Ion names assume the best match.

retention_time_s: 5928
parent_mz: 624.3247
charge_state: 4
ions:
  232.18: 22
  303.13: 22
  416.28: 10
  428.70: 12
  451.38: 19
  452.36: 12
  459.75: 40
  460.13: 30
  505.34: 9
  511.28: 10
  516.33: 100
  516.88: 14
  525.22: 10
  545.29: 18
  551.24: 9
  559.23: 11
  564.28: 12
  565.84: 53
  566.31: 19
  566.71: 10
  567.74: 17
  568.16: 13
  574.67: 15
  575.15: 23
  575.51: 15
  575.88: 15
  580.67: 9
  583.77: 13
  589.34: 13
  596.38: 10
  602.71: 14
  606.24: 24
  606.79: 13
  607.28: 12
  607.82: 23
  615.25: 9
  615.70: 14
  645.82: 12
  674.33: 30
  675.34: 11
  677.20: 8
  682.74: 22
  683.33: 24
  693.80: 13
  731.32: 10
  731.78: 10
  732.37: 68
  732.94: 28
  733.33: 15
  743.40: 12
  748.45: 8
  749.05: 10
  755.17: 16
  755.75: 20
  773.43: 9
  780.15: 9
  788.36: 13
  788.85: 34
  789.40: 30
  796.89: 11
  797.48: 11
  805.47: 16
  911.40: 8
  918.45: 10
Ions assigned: 232.18 y2 | 303.13 y3 | 416.28 y4 | 459.75 b7^2 | 516.33 b8^2 | 545.29 y5 | 559.23 y11^2 | 564.28 b3 | 565.84 b9^2 | 602.71 y12^2 | 674.33 y6 | 675.34 y6 isotope | 682.74 y13^2 | 732.37 y14^2 | 748.45 b5 | 773.43 y7 | 788.85 y15^2 | 796.89 b14^2 | 805.47 b6 | 918.45 b7
Candidate: (tmtpro)-SDGIAGLLVC(cam)SGSAEVEELAGR, 0.99
PTMs: a TMTpro tag on the N-terminus and carbamidomethylation on C10; Formula: C98[13C]7H177N27[15N]2O38S; Monoisotopic mass: 2493.2706 Da; Precursor error: -0.3 ppm; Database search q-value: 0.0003; Protein: Trehalose 6-phosphate phosphatase (KY5_3677c, A0A291QB58); Position in protein: 243-264; Protein's organism: Streptomyces formicae; Observed mass: 2493.270 Da

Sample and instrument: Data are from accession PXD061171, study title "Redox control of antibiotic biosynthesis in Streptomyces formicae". Biological source: Streptomyces formicae. Sample details: material: whole-cell biomass; medium: SFM agar; time: 5 days growth. Protease used: trypsin. Peptides were fragmented with CID and the spectra were recorded on Orbitrap Eclipse. Fragment tolerance: 0.5 m/z.